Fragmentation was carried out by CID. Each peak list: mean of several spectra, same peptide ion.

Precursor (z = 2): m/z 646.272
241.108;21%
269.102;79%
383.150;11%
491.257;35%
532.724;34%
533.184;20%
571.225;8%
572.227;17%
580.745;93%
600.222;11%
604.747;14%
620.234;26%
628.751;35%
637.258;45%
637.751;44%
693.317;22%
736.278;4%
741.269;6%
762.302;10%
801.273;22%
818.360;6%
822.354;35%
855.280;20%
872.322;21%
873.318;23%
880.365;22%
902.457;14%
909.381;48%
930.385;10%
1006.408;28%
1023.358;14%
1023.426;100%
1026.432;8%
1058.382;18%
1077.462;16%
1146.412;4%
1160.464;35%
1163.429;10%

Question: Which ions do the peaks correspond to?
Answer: 491.257 = y4, 693.317 = y6, 822.354 = y7, 909.381 = y8, 1023.426 = y9, 1160.464 = y10, 580.745 = y10++, 269.102 = b2, 383.150 = b3, 801.273 = b7, 872.322 = b8, 1058.382 = b9, 1006.408 = y9-NH3, 572.227 = y10-NH3++, 855.280 = b8-NH3, 241.108 = a2, 637.258 = parent-H2O++, 637.751 = parent-NH3++

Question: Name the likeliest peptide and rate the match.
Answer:
  MHNSESDAWSK (very strong)

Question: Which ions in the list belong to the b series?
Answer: b2, b3, b7, b8 and b9.

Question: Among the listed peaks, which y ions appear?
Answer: y4, y6, y7, y8, y9 and y10.